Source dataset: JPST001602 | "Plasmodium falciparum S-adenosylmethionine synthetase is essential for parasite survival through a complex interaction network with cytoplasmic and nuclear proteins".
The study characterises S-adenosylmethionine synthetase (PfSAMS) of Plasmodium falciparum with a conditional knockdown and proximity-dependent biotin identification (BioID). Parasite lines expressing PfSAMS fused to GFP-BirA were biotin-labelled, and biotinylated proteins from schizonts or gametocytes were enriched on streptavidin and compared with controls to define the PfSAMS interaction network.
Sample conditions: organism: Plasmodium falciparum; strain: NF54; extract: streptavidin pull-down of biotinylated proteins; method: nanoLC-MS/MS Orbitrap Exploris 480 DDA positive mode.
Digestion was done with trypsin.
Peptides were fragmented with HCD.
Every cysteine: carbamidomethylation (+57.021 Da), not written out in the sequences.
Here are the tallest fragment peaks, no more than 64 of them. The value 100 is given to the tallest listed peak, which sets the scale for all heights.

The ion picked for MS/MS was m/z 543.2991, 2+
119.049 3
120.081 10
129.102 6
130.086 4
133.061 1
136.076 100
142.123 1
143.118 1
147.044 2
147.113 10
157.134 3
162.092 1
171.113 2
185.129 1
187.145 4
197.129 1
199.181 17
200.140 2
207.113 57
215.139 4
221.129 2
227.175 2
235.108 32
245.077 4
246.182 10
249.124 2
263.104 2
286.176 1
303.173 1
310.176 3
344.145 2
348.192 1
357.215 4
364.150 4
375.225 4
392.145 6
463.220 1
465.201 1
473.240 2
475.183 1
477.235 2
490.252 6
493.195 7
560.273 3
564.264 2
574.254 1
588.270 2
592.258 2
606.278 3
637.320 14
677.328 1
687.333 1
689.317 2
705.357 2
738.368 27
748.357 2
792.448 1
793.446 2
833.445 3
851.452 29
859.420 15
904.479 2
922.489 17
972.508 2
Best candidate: LIGIESYYK
Reliability: 99%
Modifications: none; Calculated monoisotopic mass: 1084.5805 Da; Intensity explained: 36%; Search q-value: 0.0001; Observed mass: 1084.584 Da
Fragment assignments:
136.076  immonium Y
199.181  a2
859.420  y7
147.113  y1
129.102  y1-H2O
130.086  y1-NH3
560.273  y4
310.176  y2
227.175  b2
689.317  y5
972.508  y8
473.240  y3
Likely interfering peptide: YALTFDEVK [z=2] - b2 235.108, y2 246.182, b3 348.192, y3 375.225, y4 490.252, y5 637.320, y6 738.368, y7 851.452, y8 922.489